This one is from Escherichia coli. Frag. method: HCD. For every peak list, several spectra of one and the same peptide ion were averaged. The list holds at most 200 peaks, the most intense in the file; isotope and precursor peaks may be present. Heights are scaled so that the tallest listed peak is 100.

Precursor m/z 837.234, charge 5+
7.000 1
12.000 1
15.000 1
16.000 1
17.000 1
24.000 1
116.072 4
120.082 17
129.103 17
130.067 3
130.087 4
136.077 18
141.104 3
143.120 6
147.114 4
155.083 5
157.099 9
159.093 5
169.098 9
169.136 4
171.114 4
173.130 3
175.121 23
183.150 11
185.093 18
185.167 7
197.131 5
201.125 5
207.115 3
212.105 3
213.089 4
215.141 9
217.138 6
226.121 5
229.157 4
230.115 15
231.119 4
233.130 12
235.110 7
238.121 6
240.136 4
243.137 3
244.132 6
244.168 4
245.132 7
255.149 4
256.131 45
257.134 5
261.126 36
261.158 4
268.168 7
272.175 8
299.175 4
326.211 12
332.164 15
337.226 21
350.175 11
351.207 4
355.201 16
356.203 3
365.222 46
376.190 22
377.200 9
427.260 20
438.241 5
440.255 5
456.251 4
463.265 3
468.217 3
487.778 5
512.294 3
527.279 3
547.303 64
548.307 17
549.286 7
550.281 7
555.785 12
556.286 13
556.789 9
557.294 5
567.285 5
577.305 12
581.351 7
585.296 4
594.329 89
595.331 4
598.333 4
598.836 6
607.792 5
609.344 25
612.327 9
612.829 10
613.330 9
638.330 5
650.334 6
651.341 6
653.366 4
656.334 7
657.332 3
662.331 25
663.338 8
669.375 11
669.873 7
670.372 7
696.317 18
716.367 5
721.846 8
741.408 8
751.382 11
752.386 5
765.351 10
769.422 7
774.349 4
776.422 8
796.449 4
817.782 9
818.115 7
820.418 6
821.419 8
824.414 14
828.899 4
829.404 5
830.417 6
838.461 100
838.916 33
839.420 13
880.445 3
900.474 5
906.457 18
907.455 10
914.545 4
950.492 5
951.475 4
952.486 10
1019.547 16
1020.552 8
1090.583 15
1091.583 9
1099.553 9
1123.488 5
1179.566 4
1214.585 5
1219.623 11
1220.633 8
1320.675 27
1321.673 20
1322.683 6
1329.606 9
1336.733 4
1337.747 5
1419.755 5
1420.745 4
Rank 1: TTDRELLSHGLLPGVVQVPHN(+0.98)GQPIVLMNDAQTTGGYPR (fairly high)
Molecular formula: C182H293N53O58S
Calculated mass: 4181.1328 Da
Organism: Escherichia coli
Residues the ladder does not order: T1-L6, L7-H9, P13-M28, N29-D30, A31-Q32, G35-Y37
Fragment ions: 175.12 (y1), 272.18 (y2), 549.29 (y5), 650.33 (y6), 751.38 (y7), 376.19 (y7^2), 950.49 (y9), 1179.57 (y11), 716.37 (b6), 527.28 (b9^2), 555.79 (b10^2), 612.33 (b11^2), 1336.73 (b12), 255.15 (y2-NH3), 238.12 (y4-NH3^2), 185.09 (b2-H2O), 350.18 (b6-NH3^2), 136.08 (Y immonium), 556.29 (b10^2 13C), 556.79 (b10^2 13C2), 557.29 (b10^2 13C3), 612.83 (b11^2 13C), 613.33 (b11^2 13C2), 752.39 (y7 13C), 1337.75 (b12 13C)